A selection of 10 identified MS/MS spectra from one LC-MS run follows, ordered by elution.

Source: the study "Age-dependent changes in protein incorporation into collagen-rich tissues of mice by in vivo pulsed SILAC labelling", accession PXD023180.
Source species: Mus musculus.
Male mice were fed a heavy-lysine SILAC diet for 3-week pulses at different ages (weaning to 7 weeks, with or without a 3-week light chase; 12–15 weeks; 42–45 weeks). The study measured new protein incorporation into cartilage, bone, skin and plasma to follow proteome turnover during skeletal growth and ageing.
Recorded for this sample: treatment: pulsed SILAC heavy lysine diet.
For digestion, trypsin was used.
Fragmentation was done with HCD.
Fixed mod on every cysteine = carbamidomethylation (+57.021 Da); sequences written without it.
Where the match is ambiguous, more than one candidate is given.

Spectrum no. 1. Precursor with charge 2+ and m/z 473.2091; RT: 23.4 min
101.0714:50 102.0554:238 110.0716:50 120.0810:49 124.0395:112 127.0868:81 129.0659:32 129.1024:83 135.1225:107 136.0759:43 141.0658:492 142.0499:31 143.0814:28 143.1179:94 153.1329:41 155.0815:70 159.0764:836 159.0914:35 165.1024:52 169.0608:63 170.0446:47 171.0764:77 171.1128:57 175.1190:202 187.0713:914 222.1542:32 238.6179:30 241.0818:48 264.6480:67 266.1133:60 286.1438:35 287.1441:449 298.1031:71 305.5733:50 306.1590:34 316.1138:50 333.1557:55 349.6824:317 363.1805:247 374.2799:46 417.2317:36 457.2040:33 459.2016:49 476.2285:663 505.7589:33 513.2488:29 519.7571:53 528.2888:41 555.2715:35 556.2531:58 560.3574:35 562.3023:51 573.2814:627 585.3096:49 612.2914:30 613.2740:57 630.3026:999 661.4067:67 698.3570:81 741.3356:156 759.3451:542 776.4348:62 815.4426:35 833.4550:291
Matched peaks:
175.1190	y(1) +R
306.1590	y(2) +M
363.1805	y(3) +G
476.2285	y(4) +P(ox)
238.6179	y(4)++
573.2814	y(5) +P
287.1441	y(5)++
630.3026	y(6) +G
759.3451	y(7) +E
187.0713	b(2) +GE
316.1138	b(3) +E
459.2016	y(4)-NH3
556.2531	y(5)-NH3
613.2740	y(6)-NH3
741.3356	y(7)-H2O
169.0608	b(2)-H2O
298.1031	b(3)-H2O
159.0764	a(2)
127.0868	int GP-CO
143.0814	int P(ox)G-CO
155.0815	int GP
171.0764	int P(ox)G
102.0554	imm. E
Suggested sequence: GEEGPP(ox)GMR
Match confidence: probable, 85%
Next best: GEEGPPGM(ox)R, unlikely, 15%
Same sequence; the site is what is uncertain.
PTMs: oxidation on P6
Theoretical neutral mass: 944.4022 Da
Observed mass: 944.404 Da

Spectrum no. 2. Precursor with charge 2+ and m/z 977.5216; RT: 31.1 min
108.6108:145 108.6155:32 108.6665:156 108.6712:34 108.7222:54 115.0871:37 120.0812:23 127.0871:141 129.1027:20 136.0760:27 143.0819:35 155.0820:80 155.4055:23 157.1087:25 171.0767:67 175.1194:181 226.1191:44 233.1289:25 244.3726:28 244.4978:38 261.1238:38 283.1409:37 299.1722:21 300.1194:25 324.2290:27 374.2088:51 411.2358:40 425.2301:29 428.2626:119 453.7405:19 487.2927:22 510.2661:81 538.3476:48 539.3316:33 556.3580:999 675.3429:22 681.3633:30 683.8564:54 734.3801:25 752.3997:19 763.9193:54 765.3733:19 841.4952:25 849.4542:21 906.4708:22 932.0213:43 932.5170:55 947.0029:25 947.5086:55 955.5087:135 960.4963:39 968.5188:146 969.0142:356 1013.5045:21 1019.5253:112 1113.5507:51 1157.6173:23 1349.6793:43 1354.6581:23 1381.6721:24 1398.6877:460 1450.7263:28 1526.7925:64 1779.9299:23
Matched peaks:
175.1194	y(1) +R
428.2626	y(4) +PGV
556.3580	y(5) +K
1113.5507	y(11)
683.8564	y(13)++ +PR
734.3801	y(14)++ +T
261.1238	b(2) +YP
374.2088	b(3) +I
487.2927	b(4) +I
841.4952	b(7) +TPR
1398.6877	b(13)
1526.7925	b(14) +K
1779.9299	b(17) +PGV
157.1087	y(1)-H2O
411.2358	y(4)-NH3
539.3316	y(5)-NH3
1349.6793	y(13)-NH3
675.3429	y(13)-NH3++
1450.7263	y(14)-NH3
1381.6721	b(13)-NH3
233.1289	a(2)
968.5188	precursor-H2O++
969.0142	precursor-NH3++
127.0871	int PG-CO
155.0820	int PG
324.2290	int PII
136.0760	imm. Y
Suggested sequence: YPIITPRPACGGDKPGVR
Match confidence: probable, 90%
PTMs: only the fixed ones
Theoretical neutral mass: 1953.0255 Da
Observed mass: 1953.029 Da

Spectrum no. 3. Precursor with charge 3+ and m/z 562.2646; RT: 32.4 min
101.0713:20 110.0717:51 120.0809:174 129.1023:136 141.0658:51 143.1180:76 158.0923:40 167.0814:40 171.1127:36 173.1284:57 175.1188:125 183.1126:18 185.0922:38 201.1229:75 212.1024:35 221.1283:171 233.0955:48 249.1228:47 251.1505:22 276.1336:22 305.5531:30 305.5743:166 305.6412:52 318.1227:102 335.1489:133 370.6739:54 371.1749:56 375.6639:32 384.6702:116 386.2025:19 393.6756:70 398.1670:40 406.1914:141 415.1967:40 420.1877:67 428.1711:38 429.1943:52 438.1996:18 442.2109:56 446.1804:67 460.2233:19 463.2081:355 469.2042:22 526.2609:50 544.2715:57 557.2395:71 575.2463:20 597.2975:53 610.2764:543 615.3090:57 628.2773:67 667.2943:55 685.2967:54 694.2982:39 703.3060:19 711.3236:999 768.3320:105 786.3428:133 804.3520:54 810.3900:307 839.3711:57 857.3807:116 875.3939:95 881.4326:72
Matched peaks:
175.1188	y(1) +R
335.1489	y(2) +C
463.2081	y(3) +Q
610.2764	y(4) +F
305.6412	y(4)++
711.3236	y(5) +T
810.3900	y(6) +V
881.4326	y(7) +A
460.2233	b(4)
575.2463	b(5) +D
703.3060	b(7) +AG
804.3520	b(8) +T
875.3939	b(9) +A
438.1996	b(9)++
158.0923	y(1)-NH3
318.1227	y(2)-NH3
446.1804	y(3)-NH3
694.2982	y(5)-NH3
371.1749	b(3)-H2O
442.2109	b(4)-H2O
557.2395	b(5)-H2O
628.2773	b(6)-H2O
685.2967	b(7)-H2O
786.3428	b(8)-H2O
393.6756	b(8)-H2O++
857.3807	b(9)-H2O
429.1943	b(9)-H2O++
233.0955	a(2)
143.1180	int AV-CO
171.1127	int AV
173.1284	int VT-CO
183.1126	int VT-H2O
201.1229	int VT
221.1283	int TF-CO
249.1228	int TF
276.1336	int FQ
386.2025	int KADA
101.0713	imm. Q
120.0809	imm. F
Suggested sequence: EMKADAGTAVTFQCR
Match confidence: confident, 99%
PTMs: only the fixed ones
Theoretical neutral mass: 1683.7709 Da
Observed mass: 1683.772 Da

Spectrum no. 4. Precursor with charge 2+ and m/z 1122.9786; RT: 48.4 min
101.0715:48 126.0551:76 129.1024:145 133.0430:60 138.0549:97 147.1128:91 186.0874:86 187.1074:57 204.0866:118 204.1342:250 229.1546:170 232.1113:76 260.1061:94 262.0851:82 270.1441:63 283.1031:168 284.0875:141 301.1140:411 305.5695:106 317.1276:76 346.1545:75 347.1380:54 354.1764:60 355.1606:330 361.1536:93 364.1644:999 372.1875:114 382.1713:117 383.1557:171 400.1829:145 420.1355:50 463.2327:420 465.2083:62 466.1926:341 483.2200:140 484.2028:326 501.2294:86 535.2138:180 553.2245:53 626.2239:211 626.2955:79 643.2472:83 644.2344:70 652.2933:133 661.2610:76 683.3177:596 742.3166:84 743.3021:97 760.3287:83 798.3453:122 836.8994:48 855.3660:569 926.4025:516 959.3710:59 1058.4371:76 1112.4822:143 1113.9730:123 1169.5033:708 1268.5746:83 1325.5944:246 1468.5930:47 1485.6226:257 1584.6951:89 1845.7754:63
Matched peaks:
147.1128	y(1) +K
204.1342	y(2) +G
364.1644	y(3) +C
463.2327	y(4) +V
626.2955	y(5) +Y
683.3177	y(6) +G
798.3453	y(7) +D
855.3660	y(8) +G
926.4025	y(9) +A
1112.4822	y(10) +W
1169.5033	y(11) +G
1268.5746	y(12) +V
1325.5944	y(13) +G
1485.6226	y(14) +C
1584.6951	y(15) +V
1845.7754	y(17) +TC
186.0874	b(2) +QG
301.1140	b(3) +D
400.1829	b(4) +V
501.2294	b(5) +T
661.2610	b(6) +C
760.3287	b(7) +V
129.1024	y(1)-H2O
187.1074	y(2)-NH3
346.1545	y(3)-H2O
347.1380	y(3)-NH3
1468.5930	y(14)-NH3
283.1031	b(3)-H2O
284.0875	b(3)-NH3
382.1713	b(4)-H2O
383.1557	b(4)-NH3
483.2200	b(5)-H2O
484.2028	b(5)-NH3
643.2472	b(6)-H2O
644.2344	b(6)-NH3
742.3166	b(7)-H2O
959.3710	b(9)-H2O
1058.4371	b(10)-H2O
101.0715	a(1)
372.1875	a(4)
1113.9730	precursor-H2O++
232.1113	int CV-CO
260.1061	int CV
262.0851	int TC
317.1276	int VCG
361.1536	int VTC
420.1355	int CVC
133.0430	imm. C(cam)
Suggested sequence: QGDVTCVCGVGWAGDGYVCGK
Match confidence: confident, 99%
PTMs: only the fixed ones
Theoretical neutral mass: 2243.9398 Da
Observed mass: 2243.943 Da

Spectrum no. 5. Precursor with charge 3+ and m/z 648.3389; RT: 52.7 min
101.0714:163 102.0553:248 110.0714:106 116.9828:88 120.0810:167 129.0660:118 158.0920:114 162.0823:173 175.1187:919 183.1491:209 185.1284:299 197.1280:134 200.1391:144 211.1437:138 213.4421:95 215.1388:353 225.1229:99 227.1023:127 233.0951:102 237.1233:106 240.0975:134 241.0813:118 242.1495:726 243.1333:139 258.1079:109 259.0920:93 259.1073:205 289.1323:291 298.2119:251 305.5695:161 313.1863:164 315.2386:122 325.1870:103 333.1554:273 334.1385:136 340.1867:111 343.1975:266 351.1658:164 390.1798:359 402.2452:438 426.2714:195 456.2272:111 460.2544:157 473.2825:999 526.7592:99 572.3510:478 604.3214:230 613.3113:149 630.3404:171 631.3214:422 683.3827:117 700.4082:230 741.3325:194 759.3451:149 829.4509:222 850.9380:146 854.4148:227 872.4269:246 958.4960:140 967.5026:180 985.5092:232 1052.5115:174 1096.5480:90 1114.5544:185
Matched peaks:
175.1187	y(1) +R
402.2452	y(4) +GAV
473.2825	y(5) +A
572.3510	y(6) +V
700.4082	y(7) +Q
829.4509	y(8) +E
958.4960	y(9) +E
850.9380	y(16)++
243.1333	b(2) +EL
759.3451	b(7)
872.4269	b(8) +L
985.5092	b(9) +L
1114.5544	b(10) +E
158.0920	y(1)-NH3
683.3827	y(7)-NH3
225.1229	b(2)-H2O
741.3325	b(7)-H2O
854.4148	b(8)-H2O
967.5026	b(9)-H2O
1096.5480	b(10)-H2O
102.0553	a(1)
215.1388	a(2)
129.0660	int AG
240.0975	int EQ-H2O
241.0813	int EE-H2O
258.1079	int EQ
259.0920	int EE
101.0714	imm. Q
Suggested sequence: ELGGRMDLLEEQVAGAVR
Match confidence: confident, 99%
PTMs: none
Theoretical neutral mass: 1941.9942 Da
Observed mass: 1941.995 Da

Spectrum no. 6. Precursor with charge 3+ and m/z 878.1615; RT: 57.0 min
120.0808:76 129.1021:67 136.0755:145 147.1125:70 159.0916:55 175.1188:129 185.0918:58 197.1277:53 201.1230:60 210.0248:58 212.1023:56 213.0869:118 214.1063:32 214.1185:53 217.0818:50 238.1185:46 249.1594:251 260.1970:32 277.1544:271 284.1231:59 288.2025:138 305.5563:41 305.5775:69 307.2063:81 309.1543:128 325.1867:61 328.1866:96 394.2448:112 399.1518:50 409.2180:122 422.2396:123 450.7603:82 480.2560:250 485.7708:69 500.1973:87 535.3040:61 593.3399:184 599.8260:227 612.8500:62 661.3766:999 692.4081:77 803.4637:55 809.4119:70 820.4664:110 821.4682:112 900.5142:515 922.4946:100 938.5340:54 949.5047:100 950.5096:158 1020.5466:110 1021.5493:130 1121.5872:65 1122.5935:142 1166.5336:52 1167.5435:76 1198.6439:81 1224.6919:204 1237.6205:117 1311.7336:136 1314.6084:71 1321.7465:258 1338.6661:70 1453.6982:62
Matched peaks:
175.1188	y(1) +R
288.2025	y(2) +L
803.4637	y(7)
900.5142	y(8) +P
450.7603	y(8)++
1224.6919	y(11) +PNL
612.8500	y(11)++
1321.7465	y(12) +P
661.3766	y(12)++
277.1544	b(2) +LY
485.7708	b(8)++
535.3040	b(9)++ +V
1198.6439	b(10) +E
599.8260	b(10)++
1311.7336	b(11) +I
950.5096	b(17)-NH3++
249.1594	a(2)
185.0918	int PS
201.1230	int IS
212.1023	int PN
309.1543	int PPN
325.1867	int PNL
422.2396	int IPPN
136.0755	imm. Y
Suggested sequence: LYISKDHLVEIPPNLPSSLVELR
Match confidence: probable, 90%
PTMs: none
Theoretical neutral mass: 2631.4636 Da
Observed mass: 2631.463 Da
Further peaks fit a co-eluting peptide: ETADTDTAEQVIASFR, charge 2, m/z 877.42; its peaks: y(3) 409.2180, y(4) 480.2560, y(5) 593.3399, y(6) 692.4081, y(7) 820.4664, y(8) 949.5047, y(9) 1020.5466, y(10) 1121.5872

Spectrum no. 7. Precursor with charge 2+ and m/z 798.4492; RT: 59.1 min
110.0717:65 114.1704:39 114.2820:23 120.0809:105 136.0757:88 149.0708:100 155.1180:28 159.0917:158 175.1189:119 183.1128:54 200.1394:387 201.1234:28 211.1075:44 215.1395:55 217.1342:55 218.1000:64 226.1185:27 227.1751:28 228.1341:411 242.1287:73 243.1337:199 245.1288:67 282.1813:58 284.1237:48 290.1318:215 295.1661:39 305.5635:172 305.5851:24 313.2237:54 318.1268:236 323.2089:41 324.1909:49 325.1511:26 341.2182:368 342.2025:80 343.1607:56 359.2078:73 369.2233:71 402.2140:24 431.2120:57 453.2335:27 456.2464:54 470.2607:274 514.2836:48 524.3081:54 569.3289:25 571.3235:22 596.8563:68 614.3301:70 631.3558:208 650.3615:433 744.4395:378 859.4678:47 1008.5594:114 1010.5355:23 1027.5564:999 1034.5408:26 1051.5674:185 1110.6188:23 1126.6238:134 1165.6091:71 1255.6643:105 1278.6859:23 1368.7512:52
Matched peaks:
175.1189	y(1) +R
631.3558	y(5)
744.4395	y(6) +L
859.4678	y(7) +D
1027.5564	y(9) +PA
514.2836	y(9)++
1126.6238	y(10) +V
1255.6643	y(11) +E
1368.7512	y(12) +L
228.1341	b(2) +NL
341.2182	b(3) +L
470.2607	b(4) +E
569.3289	b(5) +V
614.3301	y(5)-NH3
1010.5355	y(9)-NH3
211.1075	b(2)-NH3
323.2089	b(3)-H2O
324.1909	b(3)-NH3
453.2335	b(4)-NH3
200.1394	a(2)
313.2237	a(3)
215.1395	int LE-CO
227.1751	int LL
243.1337	int LE
284.1237	int PAD
342.2025	int LEV
136.0757	imm. Y
Suggested sequence: NLLEVPADLPPYVR
Match confidence: probable, 90%
PTMs: none
Theoretical neutral mass: 1594.8719 Da
Observed mass: 1594.884 Da

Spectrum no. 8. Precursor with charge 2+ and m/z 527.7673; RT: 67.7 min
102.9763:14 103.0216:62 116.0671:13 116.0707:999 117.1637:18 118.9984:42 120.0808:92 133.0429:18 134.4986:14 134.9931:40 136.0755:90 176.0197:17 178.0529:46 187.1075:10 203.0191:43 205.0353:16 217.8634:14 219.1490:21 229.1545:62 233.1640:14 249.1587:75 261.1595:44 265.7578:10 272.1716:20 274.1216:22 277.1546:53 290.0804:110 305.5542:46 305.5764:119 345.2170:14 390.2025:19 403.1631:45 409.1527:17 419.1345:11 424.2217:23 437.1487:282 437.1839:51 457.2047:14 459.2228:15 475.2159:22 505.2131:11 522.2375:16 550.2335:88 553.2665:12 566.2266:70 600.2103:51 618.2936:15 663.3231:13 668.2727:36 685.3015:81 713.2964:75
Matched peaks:
116.0707	y(1) +P
229.1545	y(2) +I
277.1546	b(2) +YI
437.1839	b(3) +C
566.2266	b(4) +E
713.2964	b(5) +F
249.1587	a(2)
685.3015	a(5)
233.1640	int FI-CO
261.1595	int FI
274.1216	int IC
290.0804	int CE
390.2025	int EFI
403.1631	int ICE
437.1487	int CEF
550.2335	int ICEF
120.0808	imm. F
133.0429	imm. C(cam)
136.0755	imm. Y
Suggested sequence: YICEFIIP
Match confidence: confident, 99%
PTMs: only the fixed ones
Theoretical neutral mass: 1053.5205 Da
Observed mass: 1053.520 Da

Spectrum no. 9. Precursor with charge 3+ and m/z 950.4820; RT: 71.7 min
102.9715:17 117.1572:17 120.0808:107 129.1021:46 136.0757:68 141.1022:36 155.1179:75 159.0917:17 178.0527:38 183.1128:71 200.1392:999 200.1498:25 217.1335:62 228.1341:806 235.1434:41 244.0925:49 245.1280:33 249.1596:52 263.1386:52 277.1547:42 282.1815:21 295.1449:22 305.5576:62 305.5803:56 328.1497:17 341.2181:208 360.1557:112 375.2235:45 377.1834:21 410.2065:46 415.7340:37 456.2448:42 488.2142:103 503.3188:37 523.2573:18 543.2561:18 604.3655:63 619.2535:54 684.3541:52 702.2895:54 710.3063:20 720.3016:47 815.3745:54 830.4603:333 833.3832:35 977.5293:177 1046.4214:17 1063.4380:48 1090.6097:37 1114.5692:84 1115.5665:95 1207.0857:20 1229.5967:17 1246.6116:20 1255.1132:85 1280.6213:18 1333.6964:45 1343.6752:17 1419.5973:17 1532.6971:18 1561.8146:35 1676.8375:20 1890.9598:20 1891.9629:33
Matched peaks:
375.2235	y(3) +LDK
503.3188	y(4) +K
604.3655	y(5) +T
830.4603	y(7) +PE
415.7340	y(7)++
977.5293	y(8) +F
1090.6097	y(9) +I
1333.6964	y(11) +NE
1561.8146	y(13) +DL
1676.8375	y(14) +D
1890.9598	y(16) +TI
1255.1132	y(21)++
228.1341	b(2) +NI
341.2181	b(3) +I
129.1021	y(1)-H2O
1229.5967	b(21)-NH3++
200.1392	a(2)
217.1335	int PF-CO
244.0925	int DQ
245.1280	int PF
328.1497	int PET
360.1557	int PFD
456.2448	int PETK
488.2142	int PFDQ
619.2535	int PFDQM
684.3541	int PETKLD
720.3016	int PFDQMT
120.0808	imm. F
1891.9629	y(16) isotope
Suggested sequence: NIIPFDQMTIDDLNEIFPETKLDK
Match confidence: confident, 99%
PTMs: none
Theoretical neutral mass: 2848.4205 Da
Observed mass: 2848.424 Da

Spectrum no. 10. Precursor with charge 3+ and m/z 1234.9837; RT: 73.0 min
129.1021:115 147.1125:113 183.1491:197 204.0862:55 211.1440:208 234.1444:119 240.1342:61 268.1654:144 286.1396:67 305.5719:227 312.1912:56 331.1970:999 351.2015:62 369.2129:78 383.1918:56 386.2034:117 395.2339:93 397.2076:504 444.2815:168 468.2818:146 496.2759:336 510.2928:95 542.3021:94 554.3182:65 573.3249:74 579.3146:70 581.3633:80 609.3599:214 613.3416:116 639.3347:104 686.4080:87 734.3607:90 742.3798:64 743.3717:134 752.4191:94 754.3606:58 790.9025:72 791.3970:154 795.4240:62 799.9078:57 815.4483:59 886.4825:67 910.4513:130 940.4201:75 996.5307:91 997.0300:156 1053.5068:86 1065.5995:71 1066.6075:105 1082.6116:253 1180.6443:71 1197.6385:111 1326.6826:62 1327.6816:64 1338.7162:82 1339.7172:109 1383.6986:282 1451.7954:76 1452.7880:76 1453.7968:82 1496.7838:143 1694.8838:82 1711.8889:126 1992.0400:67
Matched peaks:
147.1125	y(1) +K
234.1444	y(2) +S
331.1970	y(3) +P
444.2815	y(4) +I
573.3249	y(5) +E
686.4080	y(6) +L
815.4483	y(7) +E
886.4825	y(8) +A
1082.6116	y(10) +PV
1197.6385	y(11) +D
1326.6826	y(12) +E
1383.6986	y(13) +G
1496.7838	y(14) +I
1992.0400	y(19)
996.5307	y(19)++
386.2034	b(3) +QKE
743.3717	b(13)++
799.9078	b(14)++ +I
1711.8889	b(15) +I
129.1021	y(1)-H2O
240.1342	b(2)-NH3
579.3146	b(5)-NH3
734.3607	b(13)-H2O++
790.9025	b(14)-H2O++
791.3970	b(14)-NH3++
183.1491	int PI-CO
211.1440	int PI
268.1654	int PLG
286.1396	int GEV
312.1912	int PIT
383.1918	int DPVA
397.2076	int PLGE
468.2818	int KEPI
496.2759	int PLGEV
510.2928	int PVAEL
554.3182	int PITLE
609.3599	int PLGEVI
639.3347	int PVAELE
997.0300	y(19)++ isotope
1327.6816	y(12) isotope
Suggested sequence: QKEPITLEAMETNIIPLGEVIGEDPVAELEIPSK
Match confidence: confident, 99%
PTMs: none
Theoretical neutral mass: 3701.9325 Da
Observed mass: 3701.929 Da